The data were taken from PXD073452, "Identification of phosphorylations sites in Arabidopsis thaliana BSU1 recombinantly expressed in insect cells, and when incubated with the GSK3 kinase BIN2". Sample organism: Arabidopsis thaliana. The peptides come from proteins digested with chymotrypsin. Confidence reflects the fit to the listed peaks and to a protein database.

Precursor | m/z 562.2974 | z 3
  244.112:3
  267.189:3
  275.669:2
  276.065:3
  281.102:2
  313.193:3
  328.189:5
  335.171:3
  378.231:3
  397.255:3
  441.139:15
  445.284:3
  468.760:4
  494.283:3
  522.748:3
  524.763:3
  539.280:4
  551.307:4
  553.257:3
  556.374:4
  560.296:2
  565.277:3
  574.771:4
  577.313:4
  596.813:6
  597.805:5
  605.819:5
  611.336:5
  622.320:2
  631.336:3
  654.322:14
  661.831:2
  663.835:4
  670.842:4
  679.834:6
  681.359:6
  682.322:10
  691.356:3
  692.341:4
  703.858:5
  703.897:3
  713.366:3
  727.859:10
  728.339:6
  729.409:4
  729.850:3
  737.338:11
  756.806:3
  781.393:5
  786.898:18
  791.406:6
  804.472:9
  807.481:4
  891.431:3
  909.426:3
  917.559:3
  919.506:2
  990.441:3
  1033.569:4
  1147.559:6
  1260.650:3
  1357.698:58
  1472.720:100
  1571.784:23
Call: LVDPLTHQVKIC(+57.02)DF (50%) or LVDPLTHQVKLC(+57.02)DF (50%)
Neutral mass: 1683.870 Da
Peak assignments for the leading candidate: 1472.720 y12, 1357.698 y11, 1571.784 y13, 441.139 y3, 682.322 y5, 727.859 y12-H2O²⁺, 1147.559 y9, 728.339 y12-NH3²⁺, 328.189 b3, 781.393 y6, 577.313 internal-PLTHQ, 670.842 y11-NH3²⁺, 891.431 y7-H2O, 276.065 internal-C(+57.02)D, 565.277 y9-H2O²⁺, 1260.650 y10, 622.320 y10-NH3²⁺